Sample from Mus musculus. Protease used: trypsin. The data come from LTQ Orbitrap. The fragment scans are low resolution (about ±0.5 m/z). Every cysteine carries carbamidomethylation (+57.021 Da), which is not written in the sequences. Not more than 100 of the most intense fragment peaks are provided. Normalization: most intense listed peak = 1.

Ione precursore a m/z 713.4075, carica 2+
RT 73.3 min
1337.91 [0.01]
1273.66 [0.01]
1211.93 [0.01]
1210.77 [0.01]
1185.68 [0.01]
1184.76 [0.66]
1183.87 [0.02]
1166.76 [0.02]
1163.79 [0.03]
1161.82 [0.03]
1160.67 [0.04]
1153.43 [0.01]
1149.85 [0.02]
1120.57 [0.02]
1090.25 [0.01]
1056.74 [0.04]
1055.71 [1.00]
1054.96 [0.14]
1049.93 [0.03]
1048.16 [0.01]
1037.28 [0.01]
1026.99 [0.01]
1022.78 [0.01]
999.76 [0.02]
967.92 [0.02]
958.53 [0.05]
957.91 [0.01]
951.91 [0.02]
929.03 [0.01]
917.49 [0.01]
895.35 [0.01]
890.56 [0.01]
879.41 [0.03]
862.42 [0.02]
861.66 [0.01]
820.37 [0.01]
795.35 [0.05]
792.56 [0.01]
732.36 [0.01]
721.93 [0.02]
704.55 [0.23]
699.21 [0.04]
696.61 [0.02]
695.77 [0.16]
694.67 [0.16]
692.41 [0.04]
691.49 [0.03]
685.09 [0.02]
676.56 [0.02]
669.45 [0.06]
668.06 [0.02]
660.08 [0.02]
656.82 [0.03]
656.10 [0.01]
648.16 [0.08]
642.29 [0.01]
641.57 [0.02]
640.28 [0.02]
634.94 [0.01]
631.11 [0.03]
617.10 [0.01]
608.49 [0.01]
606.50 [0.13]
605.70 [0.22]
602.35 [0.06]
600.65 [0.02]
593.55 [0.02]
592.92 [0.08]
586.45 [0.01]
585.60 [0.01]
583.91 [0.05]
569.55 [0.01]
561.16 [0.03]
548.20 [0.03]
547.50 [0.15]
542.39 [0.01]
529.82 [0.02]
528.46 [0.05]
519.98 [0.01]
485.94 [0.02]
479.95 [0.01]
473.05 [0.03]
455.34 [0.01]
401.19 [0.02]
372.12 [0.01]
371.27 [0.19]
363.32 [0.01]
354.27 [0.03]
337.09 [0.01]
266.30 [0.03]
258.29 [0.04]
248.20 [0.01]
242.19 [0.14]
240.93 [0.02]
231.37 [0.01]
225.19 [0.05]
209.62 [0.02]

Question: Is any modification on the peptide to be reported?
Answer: Yes. The peptide carries the following: a heavy SILAC label on K12.

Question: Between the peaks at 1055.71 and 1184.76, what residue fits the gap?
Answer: Observed 129.05, residue mass 129.04, matched to glutamate (E).

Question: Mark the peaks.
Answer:
266.30 y2
547.50 y5
694.67 y6
1055.71 y9
528.46 y9++
1184.76 y10
592.92 y10++
242.19 b2
371.27 b3
879.41 b7
1160.67 b10
1166.76 y10-H2O
583.91 y10-H2O++
648.16 y11-H2O++
225.19 b2-NH3
354.27 b3-NH3
958.53 b8-H2O
704.55 p-H2O++
372.12 b3 M+1
1056.74 y9 M+1
1161.82 b10 M+1
1185.68 y10 M+1

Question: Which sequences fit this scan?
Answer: IQEPYTFPAILK(+6.02)
Assignment confidence: 99%
Other candidates: none found

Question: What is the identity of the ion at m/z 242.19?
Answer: The peak at m/z 242.19 is the ion b2, which here means the first 2 residues (IQ), charge 1+.